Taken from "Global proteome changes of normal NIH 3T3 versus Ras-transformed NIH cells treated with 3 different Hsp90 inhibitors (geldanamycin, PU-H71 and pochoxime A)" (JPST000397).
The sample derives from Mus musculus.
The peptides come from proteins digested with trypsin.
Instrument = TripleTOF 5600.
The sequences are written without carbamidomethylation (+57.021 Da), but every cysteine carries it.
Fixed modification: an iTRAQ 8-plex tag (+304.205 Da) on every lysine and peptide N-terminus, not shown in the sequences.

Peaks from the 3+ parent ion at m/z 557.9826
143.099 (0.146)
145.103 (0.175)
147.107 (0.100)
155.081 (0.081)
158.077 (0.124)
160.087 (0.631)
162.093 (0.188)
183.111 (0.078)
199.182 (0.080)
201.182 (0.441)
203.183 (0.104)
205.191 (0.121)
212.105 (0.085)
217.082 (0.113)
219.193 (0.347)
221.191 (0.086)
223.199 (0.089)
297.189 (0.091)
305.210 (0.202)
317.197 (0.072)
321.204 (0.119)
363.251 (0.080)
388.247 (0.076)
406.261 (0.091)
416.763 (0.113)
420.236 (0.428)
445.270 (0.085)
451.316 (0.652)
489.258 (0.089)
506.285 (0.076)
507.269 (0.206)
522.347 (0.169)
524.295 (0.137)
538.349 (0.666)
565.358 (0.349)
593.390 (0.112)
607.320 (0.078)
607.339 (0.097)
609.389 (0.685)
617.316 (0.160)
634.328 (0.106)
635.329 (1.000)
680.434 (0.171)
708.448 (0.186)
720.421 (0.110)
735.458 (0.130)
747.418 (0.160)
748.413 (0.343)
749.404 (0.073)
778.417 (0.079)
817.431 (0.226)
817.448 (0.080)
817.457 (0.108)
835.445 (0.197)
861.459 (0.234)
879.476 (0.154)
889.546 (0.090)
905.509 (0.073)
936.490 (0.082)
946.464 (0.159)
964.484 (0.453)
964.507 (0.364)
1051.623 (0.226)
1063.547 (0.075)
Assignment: DSQLSEVASK - 0.99
Formula: C57[13C]14H122N18[15N]2O25
Calculated monoisotopic mass: 1670.9300 Da
Error: -2.4 ppm
Matched intensity: 48%
Backbone bonds with an ion: 9 of 9
Protein match: Nucleolar and coiled-body phosphoprotein 1 (Nolc1, E9Q5C9)
Residues: 24-33
Species: Mus musculus
Measured neutral mass: 1670.926 Da
Stretches of unproven order: none
Identified fragments: 635.33 -> b3, 609.39 -> y3, 538.35 -> y2, 451.32 -> y1, 964.48 -> b6, 420.24 -> b1, 748.41 -> b4, 817.43 -> b5-H2O, 507.27 -> b2, 305.21 -> tag ion, 835.45 -> b5, 708.45 -> y4, 617.32 -> b3-H2O, 946.46 -> b6-H2O, 217.08 -> int. SE, 720.42 -> a4, 607.34 -> a3, 489.26 -> b2-H2O, 936.49 -> a6, 1063.55 -> b7